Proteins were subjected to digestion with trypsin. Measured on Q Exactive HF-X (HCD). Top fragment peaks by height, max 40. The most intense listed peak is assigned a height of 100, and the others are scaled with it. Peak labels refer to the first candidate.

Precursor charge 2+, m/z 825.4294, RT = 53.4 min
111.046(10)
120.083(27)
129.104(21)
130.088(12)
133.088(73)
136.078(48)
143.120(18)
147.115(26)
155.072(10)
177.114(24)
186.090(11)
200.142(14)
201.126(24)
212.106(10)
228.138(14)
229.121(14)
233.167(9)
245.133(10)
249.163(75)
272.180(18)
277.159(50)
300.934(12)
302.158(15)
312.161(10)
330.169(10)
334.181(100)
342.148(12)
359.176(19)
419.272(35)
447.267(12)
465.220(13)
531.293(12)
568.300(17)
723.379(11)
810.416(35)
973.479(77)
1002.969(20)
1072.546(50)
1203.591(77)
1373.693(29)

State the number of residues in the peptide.
Length: 14 residues.

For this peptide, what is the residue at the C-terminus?
Lysine, K.

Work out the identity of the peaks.
129.104 y1-H2O, 130.088 y1-NH3, 136.078 immonium Y, 147.115 y1, 245.133 internal-IM, 249.163 a2, 277.159 b2, 302.158 internal-GIM, 334.181 b3, 419.272 a4, 447.267 b4, 465.220 internal-YGIM, 723.379 y6, 810.416 y7, 973.479 y8, 1072.546 y9, 1203.591 y10, 1373.693 y12

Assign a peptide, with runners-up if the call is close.
LYGIMVYSTC[Carbamidomethyl]TITK (99%)

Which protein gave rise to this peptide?
16S rRNA (cytosine(967)-C(5))-methyltransferase (rsmB, A0AAW8R7F2, Carnobacterium divergens), residues 386 to 399 (other genes whose proteins hold it: 1).

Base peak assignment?
At m/z 334.181 the ion is b3, which denotes the first 3 residues (LYG), charge 1+.